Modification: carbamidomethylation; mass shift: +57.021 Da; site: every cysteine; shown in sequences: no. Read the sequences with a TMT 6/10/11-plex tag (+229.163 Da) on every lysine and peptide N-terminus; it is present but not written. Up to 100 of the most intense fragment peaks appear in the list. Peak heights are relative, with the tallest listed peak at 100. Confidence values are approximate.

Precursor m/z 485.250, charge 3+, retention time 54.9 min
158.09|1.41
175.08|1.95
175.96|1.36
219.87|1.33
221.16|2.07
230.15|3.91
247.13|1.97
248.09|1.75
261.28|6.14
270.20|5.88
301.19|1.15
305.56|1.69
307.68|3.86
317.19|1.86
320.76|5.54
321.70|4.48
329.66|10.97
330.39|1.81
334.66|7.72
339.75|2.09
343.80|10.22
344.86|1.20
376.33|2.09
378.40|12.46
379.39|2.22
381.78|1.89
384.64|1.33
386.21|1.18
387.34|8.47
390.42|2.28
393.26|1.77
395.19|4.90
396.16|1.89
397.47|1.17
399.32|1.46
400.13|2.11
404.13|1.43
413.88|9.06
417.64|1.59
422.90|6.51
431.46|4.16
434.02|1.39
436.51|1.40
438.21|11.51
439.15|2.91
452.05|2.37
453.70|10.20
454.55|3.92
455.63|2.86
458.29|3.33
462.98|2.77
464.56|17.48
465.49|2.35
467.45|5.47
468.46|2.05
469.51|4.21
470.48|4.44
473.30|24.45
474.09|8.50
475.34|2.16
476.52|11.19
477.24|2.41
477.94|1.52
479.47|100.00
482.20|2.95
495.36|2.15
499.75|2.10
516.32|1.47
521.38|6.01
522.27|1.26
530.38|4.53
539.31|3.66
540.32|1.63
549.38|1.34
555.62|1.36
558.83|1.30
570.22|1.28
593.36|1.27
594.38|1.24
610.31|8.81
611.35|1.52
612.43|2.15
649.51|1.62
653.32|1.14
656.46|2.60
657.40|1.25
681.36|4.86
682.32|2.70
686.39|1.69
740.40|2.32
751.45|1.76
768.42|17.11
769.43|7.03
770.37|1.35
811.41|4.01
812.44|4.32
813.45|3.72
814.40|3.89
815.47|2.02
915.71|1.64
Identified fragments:
395.19 y3+
482.20 y4+
610.31 y5+
681.36 y6+
768.42 y7+
458.29 y8++
438.21 b2+
539.31 b3+
343.80 b4++
387.34 b5++
422.90 b6++
530.38 b8++
378.40 b5-H2O++
413.88 b6-H2O++
479.47 precursor-H2O+++
439.15 b2+ iso1
540.32 b3+ iso1
611.35 y5+ iso1
682.32 y6+ iso1
769.43 y7+ iso1
Peptide call: AHTFSAQSGYR
Match confidence: 99%
PTMs: only the fixed ones; Monoisotopic mass: 1452.7313 Da; Intensity explained: 46%; Cleavages seen: 7 of 10; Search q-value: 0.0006; Source protein: Discoidin, CUB and LCCL domain-containing protein 1 (DCBLD1, Q8N8Z6); Residues: 612-622; Taxon: Homo sapiens; Neutral mass: 1452.728 Da; Stretches of unproven order: A1-H2, G9-R11

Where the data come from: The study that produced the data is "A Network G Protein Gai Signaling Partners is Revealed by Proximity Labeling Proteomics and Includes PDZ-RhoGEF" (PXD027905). This one is from Homo sapiens. Cleaved with trypsin. Acquisition: CID on Orbitrap Fusion. Fragment m/z values are accurate only to about 0.5.